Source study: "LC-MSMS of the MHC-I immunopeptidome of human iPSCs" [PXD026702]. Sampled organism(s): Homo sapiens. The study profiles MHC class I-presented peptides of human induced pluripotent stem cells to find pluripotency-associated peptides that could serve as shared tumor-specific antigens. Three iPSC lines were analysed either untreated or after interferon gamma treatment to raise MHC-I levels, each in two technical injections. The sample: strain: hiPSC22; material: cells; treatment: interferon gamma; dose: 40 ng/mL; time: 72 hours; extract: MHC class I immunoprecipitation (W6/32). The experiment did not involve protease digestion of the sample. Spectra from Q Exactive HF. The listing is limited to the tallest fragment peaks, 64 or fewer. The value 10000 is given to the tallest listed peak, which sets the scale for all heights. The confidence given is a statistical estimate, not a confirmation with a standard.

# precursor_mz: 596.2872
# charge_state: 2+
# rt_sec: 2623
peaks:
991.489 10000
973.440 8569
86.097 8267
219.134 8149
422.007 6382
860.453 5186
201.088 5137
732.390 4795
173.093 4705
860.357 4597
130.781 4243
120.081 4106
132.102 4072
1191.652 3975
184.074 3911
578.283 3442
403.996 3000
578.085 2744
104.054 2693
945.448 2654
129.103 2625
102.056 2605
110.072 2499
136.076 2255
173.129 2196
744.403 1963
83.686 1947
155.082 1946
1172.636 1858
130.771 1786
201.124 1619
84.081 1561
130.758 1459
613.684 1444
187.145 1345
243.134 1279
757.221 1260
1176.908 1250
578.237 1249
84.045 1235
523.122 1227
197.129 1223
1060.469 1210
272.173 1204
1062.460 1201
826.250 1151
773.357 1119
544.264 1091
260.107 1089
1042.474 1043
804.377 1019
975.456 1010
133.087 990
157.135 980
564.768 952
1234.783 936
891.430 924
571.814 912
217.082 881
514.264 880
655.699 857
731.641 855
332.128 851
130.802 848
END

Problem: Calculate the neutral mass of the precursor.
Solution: 1190.560 Da, calculated as (m/z − 1.00728) × 2.

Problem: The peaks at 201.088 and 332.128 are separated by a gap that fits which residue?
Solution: Measured gap 131.040 versus residue mass 131.040: a match to methionine (M).

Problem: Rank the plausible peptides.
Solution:
1. AEMQDRELSL, 0.99

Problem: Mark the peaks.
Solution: 84.045 (imm(E-H2O)) | 86.097 (imm(L/I)) | 102.056 (imm(E)) | 104.054 (imm(M)) | 132.102 (y1) | 173.093 (a2) | 201.088 (b2) | 201.124 (y2-H2O) | 219.134 (y2) | 243.134 (EL internal) | 260.107 (MQ internal) | 332.128 (b3) | 514.264 (DREL internal) | 732.390 (y6) | 860.357 (b7) | 860.453 (y7) | 945.448 (a8) | 973.440 (b8) | 991.489 (y8) | 1042.474 (b9-H2O) | 1060.469 (b9)

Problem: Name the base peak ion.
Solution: Peak at m/z 991.489, assigned y8: the last 8 residues (MQDRELSL), charge 1+.

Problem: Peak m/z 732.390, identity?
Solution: Peak at m/z 732.390, assigned y6: the last 6 residues (DRELSL), charge 1+.